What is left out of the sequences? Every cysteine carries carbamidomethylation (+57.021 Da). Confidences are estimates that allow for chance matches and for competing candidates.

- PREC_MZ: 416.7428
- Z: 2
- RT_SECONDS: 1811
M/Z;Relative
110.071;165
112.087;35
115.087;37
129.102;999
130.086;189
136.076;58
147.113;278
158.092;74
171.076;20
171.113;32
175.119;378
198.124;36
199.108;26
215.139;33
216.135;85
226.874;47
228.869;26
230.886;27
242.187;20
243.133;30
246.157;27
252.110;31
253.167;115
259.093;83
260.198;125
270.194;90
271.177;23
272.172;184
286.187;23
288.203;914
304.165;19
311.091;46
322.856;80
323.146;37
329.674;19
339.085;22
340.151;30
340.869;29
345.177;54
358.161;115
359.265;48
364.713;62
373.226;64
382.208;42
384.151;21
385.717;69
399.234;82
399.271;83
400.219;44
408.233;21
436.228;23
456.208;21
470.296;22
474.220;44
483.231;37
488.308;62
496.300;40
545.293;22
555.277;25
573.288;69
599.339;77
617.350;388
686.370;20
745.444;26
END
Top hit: SKEEVLK
Est. probability: 99%
Runners-up: -
Modified residues: none; Calculated monoisotopic mass: 831.4702 Da; Cleavages seen: 6 of 6; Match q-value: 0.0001; Measured neutral mass: 831.471 Da
Annotated peaks: 147.113 = y1, 260.198 = y2, 359.265 = y3, 488.308 = y4, 617.350 = y5, 745.444 = y6, 373.226 = y6^2, 216.135 = b2, 345.177 = b3, 474.220 = b4, 573.288 = b5, 686.370 = b6, 129.102 = y1-H2O, 130.086 = y1-NH3, 242.187 = y2-H2O, 470.296 = y4-H2O, 599.339 = y5-H2O, 364.713 = y6-NH3^2, 198.124 = b2-H2O, 199.108 = b2-NH3, 456.208 = b4-H2O, 555.277 = b5-H2O, 545.293 = a5, 408.233 = parent-NH3^2, 340.151 = internal EEV-H2O, 358.161 = internal EEV

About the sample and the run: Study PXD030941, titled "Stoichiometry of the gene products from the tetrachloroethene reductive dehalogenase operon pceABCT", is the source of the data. The material is from Dehalobacter restrictus. Peptides were produced with trypsin as the protease. The spectra come from Orbitrap Exploris 480, and fragmentation was by HCD.